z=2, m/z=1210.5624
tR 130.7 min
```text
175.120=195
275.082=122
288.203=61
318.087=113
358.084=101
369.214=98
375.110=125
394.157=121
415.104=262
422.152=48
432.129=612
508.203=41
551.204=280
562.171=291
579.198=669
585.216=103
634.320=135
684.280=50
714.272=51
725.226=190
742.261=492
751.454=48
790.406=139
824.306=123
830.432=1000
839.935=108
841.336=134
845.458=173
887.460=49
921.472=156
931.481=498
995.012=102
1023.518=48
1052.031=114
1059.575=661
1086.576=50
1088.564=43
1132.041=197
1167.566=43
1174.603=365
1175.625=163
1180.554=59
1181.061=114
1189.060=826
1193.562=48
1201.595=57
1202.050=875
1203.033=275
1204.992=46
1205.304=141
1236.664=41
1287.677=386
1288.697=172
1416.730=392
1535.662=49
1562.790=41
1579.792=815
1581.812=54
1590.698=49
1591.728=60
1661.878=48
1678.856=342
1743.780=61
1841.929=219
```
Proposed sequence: [Carbamyl]-NC[Carbamidomethyl]GGFYVYELDKTPVC[Carbamidomethyl]WLR (favoured, 75%)
Observed mass: 2419.110 Da
Fragment ions:
* 175.120 = y(1)
* 288.203 = y(2)
* 634.320 = y(4)
* 830.432 = y(6)
* 931.481 = y(7)
* 1059.575 = y(8)
* 1174.603 = y(9)
* 1287.677 = y(10)
* 1416.730 = y(11)
* 1579.792 = y(12)
* 790.406 = y(12)^2
* 1678.856 = y(13)
* 839.935 = y(13)^2
* 1841.929 = y(14)
* 921.472 = y(14)^2
* 995.012 = y(15)^2
* 1023.518 = y(16)^2
* 1052.031 = y(17)^2
* 1132.041 = y(18)^2
* 318.087 = b(2)
* 375.110 = b(3)
* 432.129 = b(4)
* 579.198 = b(5)
* 742.261 = b(6)
* 841.336 = b(7)
* 1590.698 = b(13)
* 1562.790 = y(12)-17
* 358.084 = b(3)-17
* 415.104 = b(4)-17
* 562.171 = b(5)-17
* 725.226 = b(6)-17
* 824.306 = b(7)-17
* 551.204 = a(5)
* 714.272 = a(6)
* 1202.050 = prec-17^2
* 275.082 = C[Carbamidomethyl]GG internal
* 422.152 = C[Carbamidomethyl]GGF internal

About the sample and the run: Organism(s): Nematostella vectensis. For digestion, trypsin was used. Mass spectrometer Q Exactive, fragmentation HCD.